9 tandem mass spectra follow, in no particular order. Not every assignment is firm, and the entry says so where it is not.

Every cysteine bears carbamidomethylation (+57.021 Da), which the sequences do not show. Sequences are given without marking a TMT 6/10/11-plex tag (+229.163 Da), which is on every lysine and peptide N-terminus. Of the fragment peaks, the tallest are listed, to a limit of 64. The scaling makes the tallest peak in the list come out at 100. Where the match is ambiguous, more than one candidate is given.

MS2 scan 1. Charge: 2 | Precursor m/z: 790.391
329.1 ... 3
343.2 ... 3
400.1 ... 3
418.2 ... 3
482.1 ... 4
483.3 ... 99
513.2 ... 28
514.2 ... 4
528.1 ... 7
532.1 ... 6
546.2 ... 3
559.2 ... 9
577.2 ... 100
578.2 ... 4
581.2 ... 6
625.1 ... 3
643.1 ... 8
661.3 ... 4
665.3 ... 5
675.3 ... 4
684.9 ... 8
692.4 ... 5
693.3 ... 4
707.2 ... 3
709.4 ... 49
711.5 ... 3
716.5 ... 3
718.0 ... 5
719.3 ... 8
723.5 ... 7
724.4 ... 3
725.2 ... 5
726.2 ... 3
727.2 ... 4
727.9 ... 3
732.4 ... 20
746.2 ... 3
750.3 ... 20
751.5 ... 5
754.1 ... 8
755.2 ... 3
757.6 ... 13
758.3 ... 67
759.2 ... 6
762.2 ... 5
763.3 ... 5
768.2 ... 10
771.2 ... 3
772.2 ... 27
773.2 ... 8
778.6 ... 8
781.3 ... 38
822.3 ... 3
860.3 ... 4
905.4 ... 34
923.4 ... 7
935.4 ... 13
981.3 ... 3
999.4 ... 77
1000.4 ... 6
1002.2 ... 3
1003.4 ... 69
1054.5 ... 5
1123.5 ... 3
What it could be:
  VAT(ph)PLPDPM(ox)ASR (0.99)
Matched intensity: 56%
Ion assignments: 577.2 is y5, 692.4 is y6, 999.4 is y9, 329.1 is b1, 400.1 is b2, 581.2 is b3, 1003.4 is b7, 559.2 is y5-H2O, 771.2 is y7-H2O, 772.2 is y7-NH3, 981.3 is y9-H2O, 483.3 is b3-H3PO4, 905.4 is b7-H3PO4, 763.3 is a5, 781.3 is precursor-H2O(2+), 578.2 is y5 M+1, 773.2 is y7-NH3 M+1, 1000.4 is y9 M+1

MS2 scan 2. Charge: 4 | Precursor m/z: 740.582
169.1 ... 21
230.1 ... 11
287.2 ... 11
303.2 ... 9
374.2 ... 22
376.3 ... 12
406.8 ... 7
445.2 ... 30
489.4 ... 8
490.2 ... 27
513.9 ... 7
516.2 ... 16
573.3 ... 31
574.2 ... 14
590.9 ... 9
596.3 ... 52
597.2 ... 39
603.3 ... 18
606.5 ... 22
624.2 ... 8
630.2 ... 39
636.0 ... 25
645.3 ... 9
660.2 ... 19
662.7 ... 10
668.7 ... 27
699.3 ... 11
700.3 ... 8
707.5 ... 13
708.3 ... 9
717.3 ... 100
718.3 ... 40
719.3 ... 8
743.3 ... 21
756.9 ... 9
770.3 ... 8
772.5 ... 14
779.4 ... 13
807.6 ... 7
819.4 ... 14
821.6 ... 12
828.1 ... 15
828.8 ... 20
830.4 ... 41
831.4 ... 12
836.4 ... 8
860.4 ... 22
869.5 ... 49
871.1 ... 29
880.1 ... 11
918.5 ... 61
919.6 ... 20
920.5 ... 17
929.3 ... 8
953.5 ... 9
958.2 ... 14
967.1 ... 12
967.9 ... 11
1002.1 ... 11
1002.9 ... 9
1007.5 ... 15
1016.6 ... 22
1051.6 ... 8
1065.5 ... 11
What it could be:
  GPPDFS(ph)S(ph)DEEREPTPVLGSGAAAAGR (0.45)
  GPPDFS(ph)SDEEREPT(ph)PVLGSGAAAAGR (0.45)
  GPPDFSS(ph)DEEREPT(ph)PVLGSGAAAAGR (0.10)
The fragments leave the site open.
Ion assignments under the best match: 303.2 is y3, 374.2 is y4, 445.2 is y5, 516.2 is y6, 573.3 is y7, 660.2 is y8, 717.3 is y9, 830.4 is y10, 513.9 is y12(2+), 287.2 is b1, 596.3 is b4, 743.3 is b5, 1065.5 is b16(2+), 819.4 is b12-H3PO4(2+), 918.5 is b14-H3PO4(2+), 967.1 is b15-H3PO4(2+), 1016.6 is b16-H3PO4(2+) or y20-H2O(2+), 574.2 is y7 M+1, 718.3 is y9 M+1, 831.4 is y10 M+1

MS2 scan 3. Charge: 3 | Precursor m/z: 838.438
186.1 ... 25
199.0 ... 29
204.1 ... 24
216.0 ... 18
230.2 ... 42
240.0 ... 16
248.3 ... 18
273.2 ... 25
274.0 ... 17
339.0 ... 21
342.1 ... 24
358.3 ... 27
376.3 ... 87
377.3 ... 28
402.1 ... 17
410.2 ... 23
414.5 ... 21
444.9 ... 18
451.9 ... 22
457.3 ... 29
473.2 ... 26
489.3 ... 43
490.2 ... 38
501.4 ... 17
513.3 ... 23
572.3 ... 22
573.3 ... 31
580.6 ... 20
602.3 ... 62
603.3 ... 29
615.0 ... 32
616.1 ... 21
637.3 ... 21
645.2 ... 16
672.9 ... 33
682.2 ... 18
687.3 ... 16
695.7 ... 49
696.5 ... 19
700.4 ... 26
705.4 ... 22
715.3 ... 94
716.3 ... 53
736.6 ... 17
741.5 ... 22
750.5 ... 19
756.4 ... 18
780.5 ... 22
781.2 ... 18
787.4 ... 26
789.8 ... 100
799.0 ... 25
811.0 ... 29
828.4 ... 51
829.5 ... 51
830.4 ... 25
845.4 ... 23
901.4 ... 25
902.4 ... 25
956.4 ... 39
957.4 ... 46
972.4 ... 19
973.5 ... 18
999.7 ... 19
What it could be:
  TAAELLQSQGSQAGGSQT(ph)LK (0.70)
  TAAELLQSQGSQAGGS(ph)QTLK (0.25)
The fragments leave the site open.
Ion assignments under the best match: 376.3 is y1, 489.3 is y2, 402.1 is b2, 473.2 is b3, 602.3 is b4, 715.3 is b5, 828.4 is b6, 615.0 is b10(2+), 572.3 is y3-H3PO4, 700.4 is y4-H3PO4, 787.4 is y5-H3PO4, 901.4 is y7-H3PO4, 687.3 is a5 or y12-H3PO4(2+), 956.4 is b7 or y16(2+), 377.3 is y1 M+1, 603.3 is b4 M+1, 716.3 is b5 M+1

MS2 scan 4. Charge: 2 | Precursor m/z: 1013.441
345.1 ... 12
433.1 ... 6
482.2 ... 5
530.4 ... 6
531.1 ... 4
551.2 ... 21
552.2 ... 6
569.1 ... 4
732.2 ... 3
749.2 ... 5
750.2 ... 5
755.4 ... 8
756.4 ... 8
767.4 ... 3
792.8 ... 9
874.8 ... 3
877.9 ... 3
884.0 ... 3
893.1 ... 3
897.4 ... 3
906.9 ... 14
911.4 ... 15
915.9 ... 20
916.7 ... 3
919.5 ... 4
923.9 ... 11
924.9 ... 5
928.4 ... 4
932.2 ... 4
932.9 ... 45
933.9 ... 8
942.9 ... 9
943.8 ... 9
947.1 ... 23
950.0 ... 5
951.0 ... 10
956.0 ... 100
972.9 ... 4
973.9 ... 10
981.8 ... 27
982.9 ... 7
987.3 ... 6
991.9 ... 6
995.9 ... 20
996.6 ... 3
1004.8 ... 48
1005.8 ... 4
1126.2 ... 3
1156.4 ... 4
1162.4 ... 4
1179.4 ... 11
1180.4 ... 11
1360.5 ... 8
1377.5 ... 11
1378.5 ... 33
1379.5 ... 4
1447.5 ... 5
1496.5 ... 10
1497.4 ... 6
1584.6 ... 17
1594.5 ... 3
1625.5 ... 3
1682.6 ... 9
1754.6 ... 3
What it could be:
  DHSPTPS(ph)VFNSDEER (0.55)
  DHS(ph)PTPSVFNSDEER (0.30)
  DHSPT(ph)PSVFNSDEER (0.05)
The fragments leave the site open.
Ion assignments under the best match: 433.1 is y3, 749.2 is y6, 1162.4 is y9, 1360.5 is y11, 345.1 is b1, 482.2 is b2, 569.1 is b3, 767.4 is b5, 530.4 is y4-H2O, 732.2 is y6-NH3, 792.8 is y14-H3PO4(2+), 551.2 is b3-H2O, 1179.4 is b9-H3PO4, 1004.8 is precursor-H2O(2+), 552.2 is b3-H2O M+1

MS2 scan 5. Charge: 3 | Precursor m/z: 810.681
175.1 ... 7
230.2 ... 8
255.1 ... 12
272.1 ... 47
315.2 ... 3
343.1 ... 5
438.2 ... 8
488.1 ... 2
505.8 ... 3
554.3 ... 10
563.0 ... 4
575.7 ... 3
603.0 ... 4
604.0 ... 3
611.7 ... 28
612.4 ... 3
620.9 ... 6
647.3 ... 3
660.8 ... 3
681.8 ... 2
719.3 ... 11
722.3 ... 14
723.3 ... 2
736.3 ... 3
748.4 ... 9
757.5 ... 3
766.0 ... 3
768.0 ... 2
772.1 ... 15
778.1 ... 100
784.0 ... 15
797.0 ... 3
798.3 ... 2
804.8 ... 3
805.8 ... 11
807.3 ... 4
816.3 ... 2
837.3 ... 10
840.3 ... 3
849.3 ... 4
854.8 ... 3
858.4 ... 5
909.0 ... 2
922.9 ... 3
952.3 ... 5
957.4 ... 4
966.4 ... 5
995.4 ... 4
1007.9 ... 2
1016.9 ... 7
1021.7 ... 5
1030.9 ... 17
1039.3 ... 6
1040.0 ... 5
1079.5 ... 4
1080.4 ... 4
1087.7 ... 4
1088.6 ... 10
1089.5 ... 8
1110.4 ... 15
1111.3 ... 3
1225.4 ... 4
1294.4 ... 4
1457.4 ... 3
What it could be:
  LSSSDRYS(ph)DASDDSFSEPR (0.98)
Matched intensity: 72%
Ion assignments: 175.1 is y1, 272.1 is y2, 488.1 is y4, 722.3 is y6, 837.3 is y7, 952.3 is y8, 1039.3 is y9, 1110.4 is y10, 1225.4 is y11, 957.4 is y16(2+), 343.1 is b1, 719.3 is b5, 438.2 is b6(2+), 660.8 is b9(2+), 854.8 is b13(2+), 255.1 is y2-NH3, 1294.4 is y12-H3PO4, 807.3 is y14-H3PO4(2+), 995.4 is y18-H3PO4(2+), 858.4 is b6-NH3, 554.3 is b8-H3PO4(2+), 611.7 is b9-H3PO4(2+), 647.3 is b10-H3PO4(2+), 748.4 is b12-H3PO4(2+), 805.8 is b13-H3PO4(2+), 849.3 is b14-H3PO4(2+), 922.9 is b15-H3PO4(2+), 966.4 is b16-H3PO4(2+), 1030.9 is b17-H3PO4(2+), 1079.5 is b18-H3PO4(2+), 315.2 is a1, 778.1 is precursor-H3PO4(3+), 723.3 is y6 M+1, 1111.3 is y10 M+1

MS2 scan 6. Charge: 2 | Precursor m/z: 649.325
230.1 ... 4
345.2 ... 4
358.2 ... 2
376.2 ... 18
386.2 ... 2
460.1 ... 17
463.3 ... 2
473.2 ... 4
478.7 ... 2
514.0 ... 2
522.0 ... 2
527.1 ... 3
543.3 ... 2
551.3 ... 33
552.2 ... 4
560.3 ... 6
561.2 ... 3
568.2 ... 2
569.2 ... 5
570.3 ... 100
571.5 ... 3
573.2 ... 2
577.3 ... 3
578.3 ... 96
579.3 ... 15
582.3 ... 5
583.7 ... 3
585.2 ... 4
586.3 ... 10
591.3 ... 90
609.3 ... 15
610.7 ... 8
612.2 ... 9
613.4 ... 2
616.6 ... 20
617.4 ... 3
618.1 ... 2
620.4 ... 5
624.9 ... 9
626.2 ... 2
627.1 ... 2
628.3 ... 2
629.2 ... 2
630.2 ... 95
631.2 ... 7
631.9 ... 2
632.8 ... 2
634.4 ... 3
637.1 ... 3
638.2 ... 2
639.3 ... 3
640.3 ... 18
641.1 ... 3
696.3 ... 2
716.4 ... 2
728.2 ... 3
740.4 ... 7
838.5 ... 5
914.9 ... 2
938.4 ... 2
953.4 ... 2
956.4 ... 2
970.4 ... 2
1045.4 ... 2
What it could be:
  DDTS(ph)PPK (0.98)
Matched intensity: 42%
Ion assignments: 376.2 is y1, 473.2 is y2, 570.3 is y3, 838.5 is y5, 953.4 is y6, 345.2 is b1, 460.1 is b2, 561.2 is b3, 728.2 is b4, 639.3 is y4-H3PO4, 740.4 is y5-H3PO4, 543.3 is b3-H2O, 630.2 is b4-H3PO4, 640.3 is precursor-H2O(2+), 631.2 is b4-H3PO4 M+1

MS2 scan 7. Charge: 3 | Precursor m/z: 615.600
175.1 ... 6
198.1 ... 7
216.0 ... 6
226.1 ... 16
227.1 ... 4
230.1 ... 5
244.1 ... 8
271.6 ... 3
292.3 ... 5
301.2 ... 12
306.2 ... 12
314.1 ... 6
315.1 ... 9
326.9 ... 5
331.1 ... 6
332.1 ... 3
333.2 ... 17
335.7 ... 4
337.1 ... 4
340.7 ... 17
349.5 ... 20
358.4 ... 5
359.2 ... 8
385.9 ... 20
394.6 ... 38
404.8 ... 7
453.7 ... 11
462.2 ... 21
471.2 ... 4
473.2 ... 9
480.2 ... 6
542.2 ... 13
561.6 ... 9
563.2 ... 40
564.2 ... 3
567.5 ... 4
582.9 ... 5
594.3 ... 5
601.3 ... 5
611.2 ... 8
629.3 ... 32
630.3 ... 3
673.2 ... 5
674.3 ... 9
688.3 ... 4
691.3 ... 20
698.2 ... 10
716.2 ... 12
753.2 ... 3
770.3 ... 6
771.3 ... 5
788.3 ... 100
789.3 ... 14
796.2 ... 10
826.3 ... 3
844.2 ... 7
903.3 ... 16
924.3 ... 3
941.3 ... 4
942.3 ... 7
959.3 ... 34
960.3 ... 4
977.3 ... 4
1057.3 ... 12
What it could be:
  ENS(ph)SSQDPQTEGTR (0.55)
  ENSSS(ph)QDPQTEGTR (0.25)
  ENSS(ph)SQDPQTEGTR (0.20)
The fragments leave the site open.
Ion assignments under the best match: 175.1 is y1, 333.2 is y3, 462.2 is y4, 563.2 is y5, 691.3 is y6, 788.3 is y7, 394.6 is y7(2+), 903.3 is y8, 359.2 is b1, 473.2 is b2, 942.3 is b6, 1057.3 is b7, 673.2 is y6-H2O, 674.3 is y6-NH3, 770.3 is y7-H2O, 542.2 is b3-H3PO4, 629.3 is b4-H3PO4, 716.2 is b5-H3PO4, 796.2 is b5-H2O, 844.2 is b6-H3PO4, 924.3 is b6-H2O, 959.3 is b7-H3PO4, 480.2 is b7-H3PO4(2+), 331.1 is a1, 315.1 is y3-H2O or b4-H3PO4(2+), 564.2 is y5 M+1, 630.3 is b4-H3PO4 M+1, 789.3 is y7 M+1, 960.3 is b7-H3PO4 M+1

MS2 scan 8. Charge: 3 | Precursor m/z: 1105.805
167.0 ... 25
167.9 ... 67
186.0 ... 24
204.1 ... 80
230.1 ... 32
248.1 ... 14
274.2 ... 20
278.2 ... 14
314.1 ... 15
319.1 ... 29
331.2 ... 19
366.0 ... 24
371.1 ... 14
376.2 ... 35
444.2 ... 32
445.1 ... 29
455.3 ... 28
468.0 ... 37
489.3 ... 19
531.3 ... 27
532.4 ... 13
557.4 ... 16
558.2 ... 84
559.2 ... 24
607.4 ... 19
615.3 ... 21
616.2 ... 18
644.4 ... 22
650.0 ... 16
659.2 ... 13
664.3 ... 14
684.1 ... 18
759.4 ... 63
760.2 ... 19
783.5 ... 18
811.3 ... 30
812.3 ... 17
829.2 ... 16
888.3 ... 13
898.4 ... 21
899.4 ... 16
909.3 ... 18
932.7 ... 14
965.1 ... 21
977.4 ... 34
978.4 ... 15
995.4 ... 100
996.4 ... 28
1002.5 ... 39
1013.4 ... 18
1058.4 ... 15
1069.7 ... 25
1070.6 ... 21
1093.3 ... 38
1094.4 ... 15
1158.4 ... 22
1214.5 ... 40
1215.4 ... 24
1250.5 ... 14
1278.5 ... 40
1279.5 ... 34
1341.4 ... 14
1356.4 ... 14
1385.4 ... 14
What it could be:
  TISIDENM(ox)EPS(ph)PTGDFYPSPSS(ph)PAAGSR (0.75)
  TISIDENM(ox)EPS(ph)PTGDFYPSPS(ph)SPAAGSR (0.10)
  TISIDENM(ox)EPSPT(ph)GDFYPSPSS(ph)PAAGSR (0.05)
The fragments leave the site open.
Ion assignments under the best match: 319.1 is y3, 558.2 is y6, 812.3 is y8, 909.3 is y9, 455.3 is y9(2+), 996.4 is y10, 1093.3 is y11, 1214.5 is y22(2+), 331.2 is b1, 444.2 is b2, 531.3 is b3, 644.4 is b4, 759.4 is b5, 888.3 is b6, 1002.5 is b7, 1278.5 is b9, 811.3 is y9-H3PO4, 898.4 is y10-H3PO4, 995.4 is y11-H3PO4, 1158.4 is y12-H3PO4, 559.2 is y6 M+1, 760.2 is b5 M+1, 1094.4 is y11 M+1, 1279.5 is b9 M+1

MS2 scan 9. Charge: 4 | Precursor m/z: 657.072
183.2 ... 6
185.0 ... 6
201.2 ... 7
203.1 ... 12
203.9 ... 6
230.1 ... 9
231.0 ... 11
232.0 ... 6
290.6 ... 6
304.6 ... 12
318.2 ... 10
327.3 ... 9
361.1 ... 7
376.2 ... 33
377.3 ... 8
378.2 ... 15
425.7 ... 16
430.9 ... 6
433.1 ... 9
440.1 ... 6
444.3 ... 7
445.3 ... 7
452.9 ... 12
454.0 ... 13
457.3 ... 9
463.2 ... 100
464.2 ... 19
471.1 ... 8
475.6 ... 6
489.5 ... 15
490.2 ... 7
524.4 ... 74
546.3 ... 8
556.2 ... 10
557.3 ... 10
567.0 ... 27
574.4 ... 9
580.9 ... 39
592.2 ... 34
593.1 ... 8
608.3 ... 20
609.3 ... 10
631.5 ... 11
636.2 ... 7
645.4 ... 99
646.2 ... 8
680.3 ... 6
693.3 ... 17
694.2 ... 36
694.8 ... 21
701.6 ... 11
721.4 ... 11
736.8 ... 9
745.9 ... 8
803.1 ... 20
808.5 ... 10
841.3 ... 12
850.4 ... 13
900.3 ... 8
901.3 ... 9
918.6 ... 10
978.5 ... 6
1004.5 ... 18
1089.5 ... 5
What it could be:
  QLHLEGAS(ph)LELSDDDTESK (0.99)
Matched intensity: 60%
Ion assignments: 376.2 is y1, 463.2 is y2, 592.2 is y3, 693.3 is y4, 808.5 is y5, 471.1 is b2, 608.3 is b3, 304.6 is b3(2+), 721.4 is b4, 361.1 is b4(2+), 850.4 is b5, 425.7 is b5(2+), 978.5 is b7, 694.2 is b10(2+), 524.4 is b8-H3PO4(2+), 580.9 is b9-H3PO4(2+), 645.4 is b10-H3PO4(2+), 803.1 is b13-H3PO4(2+), 900.3 is b14-H2O(2+), 377.3 is y1 M+1, 464.2 is y2 M+1, 593.1 is y3 M+1, 609.3 is b3 M+1

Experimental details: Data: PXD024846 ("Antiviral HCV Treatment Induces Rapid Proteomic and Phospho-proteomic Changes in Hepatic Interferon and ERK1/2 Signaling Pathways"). Species: Homo sapiens. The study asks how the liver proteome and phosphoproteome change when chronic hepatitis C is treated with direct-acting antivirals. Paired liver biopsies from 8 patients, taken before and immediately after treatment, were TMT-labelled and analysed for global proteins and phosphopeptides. Lysates reduced, alkylated, methanol/chloroform precipitated, LysC/trypsin digested, TMT10plex labelled, pooled; Fe-NTA phosphopeptide enrichment; nanoLC C18 Orbitrap, SPS-MS3 (HCD) and a second HCD-MS2 ion-trap analysis. Spectra from Orbitrap Fusion. Fragment tolerance: 0.5 m/z.